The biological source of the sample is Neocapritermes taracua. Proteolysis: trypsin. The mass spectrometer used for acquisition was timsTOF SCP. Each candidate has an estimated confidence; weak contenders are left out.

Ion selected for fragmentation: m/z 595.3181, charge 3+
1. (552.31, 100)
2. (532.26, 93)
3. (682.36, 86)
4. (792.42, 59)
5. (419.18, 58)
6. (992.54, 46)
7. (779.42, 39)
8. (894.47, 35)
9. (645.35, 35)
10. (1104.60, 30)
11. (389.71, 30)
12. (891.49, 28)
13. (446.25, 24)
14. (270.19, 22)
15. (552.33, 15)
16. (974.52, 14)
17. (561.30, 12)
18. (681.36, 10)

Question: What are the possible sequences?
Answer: RLPGQEPITFLLEDR, very high, 99%

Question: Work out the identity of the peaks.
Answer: 419.18 -> y3, 532.26 -> y4, 645.35 -> y5, 792.42 -> y6, 552.31 -> y9++, 270.19 -> b2, 552.33 -> b5, 681.36 -> b6, 389.71 -> b7++, 891.49 -> b8, 446.25 -> b8++, 992.54 -> b9, 974.52 -> b9-H2O, 561.30 -> b10-H2O++

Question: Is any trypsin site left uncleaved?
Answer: Yes, 1; the enzyme did not cut after R1.

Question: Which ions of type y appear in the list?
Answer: y3, y4, y5, y6 and y9.